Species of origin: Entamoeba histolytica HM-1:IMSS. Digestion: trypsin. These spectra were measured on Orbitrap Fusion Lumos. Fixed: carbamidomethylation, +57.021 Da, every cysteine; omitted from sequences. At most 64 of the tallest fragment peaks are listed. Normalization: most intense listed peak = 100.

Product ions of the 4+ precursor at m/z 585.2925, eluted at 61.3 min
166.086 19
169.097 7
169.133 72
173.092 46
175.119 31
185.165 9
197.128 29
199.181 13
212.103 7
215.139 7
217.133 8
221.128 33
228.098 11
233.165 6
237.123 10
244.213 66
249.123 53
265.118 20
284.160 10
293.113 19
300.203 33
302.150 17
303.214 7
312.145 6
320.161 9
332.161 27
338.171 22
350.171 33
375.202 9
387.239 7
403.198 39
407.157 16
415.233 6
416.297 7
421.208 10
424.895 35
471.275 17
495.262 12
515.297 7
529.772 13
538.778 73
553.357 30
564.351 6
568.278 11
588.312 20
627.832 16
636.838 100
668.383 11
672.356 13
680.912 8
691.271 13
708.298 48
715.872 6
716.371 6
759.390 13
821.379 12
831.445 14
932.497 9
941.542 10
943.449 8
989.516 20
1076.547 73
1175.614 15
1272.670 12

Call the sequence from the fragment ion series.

The 4+ precursor ion, m/z 585.2925, has neutral mass 2337.141 Da.

Reading from the C-terminal end, the y series starts at water plus a proton (19.018):
y1 175.119: +156.101 = R
y2 303.214: +128.095 = K
y3 416.297: +113.083 = L/I
y4 553.357: +137.060 = H
y5 668.383: +115.026 = D
y6 831.445: +163.062 = Y
y7 932.497: +101.052 = T
y8 989.516: +57.019 = G
y9 1076.547: +87.031 = S
y10 1175.614: +99.067 = V
y11 1272.670: +97.056 = P
Taking the last y ion from MH+ leaves 1065.48 = an open gap

Reading from the N-terminal end, the b series starts at a proton (1.007):
b2 293.113: +292.106 = a gap consistent with E + Y
b3 407.157: +114.044 = N
b(n) 708.298: +301.141 = an open gap
b(n) 821.379: +113.081 = L/I

Given the precursor mass, the b ion at 821.379 and the y ion at 1272.670 break bonds that are 245.11 apart: an open gap

These steps get as far as <292.106>N<301.141>L<245.11>PVSGTYDHLKR, leaving the gaps open. Leu and Ile weigh the same, so both are written L.

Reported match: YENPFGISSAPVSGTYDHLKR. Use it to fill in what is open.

The gap of 292.106 is YE, calculated 292.106.
The gap of 301.141 is PFG, calculated 301.143.
The gap of 245.11 is SSA, calculated 245.101.
The peptide's calculated mass is 2337.139 Da.

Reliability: 0.99
Labelled peaks:
  169.097 int(AP)
  169.133 int(PV-CO)
  175.119 y(1)
  197.128 int(PV)
  212.103 int(NP)
  265.118 a(2)
  284.160 int(PVS)
  293.113 b(2)
  302.150 int(PFG)
  303.214 y(2)
  407.157 b(3)
  415.233 int(PFGI)
  416.297 y(3)
  424.895 y(11)(3+)
  495.262 y(8)(2+)
  529.772 y(9)-H2O(2+)
  538.778 y(9)(2+)
  553.357 y(4)
  588.312 y(10)(2+)
  627.832 y(11)-H2O(2+)
  636.838 y(11)(2+)
  668.383 y(5)
  672.356 y(12)(2+)
  691.271 b(6)-NH3
  708.298 b(6)
  715.872 y(13)(2+)
  716.371 y(13)(2+) 13C
  759.390 y(14)(2+)
  821.379 b(7)
  831.445 y(6)
  932.497 y(7)
  989.516 y(8)
  1076.547 y(9)
  1175.614 y(10)
  1272.670 y(11)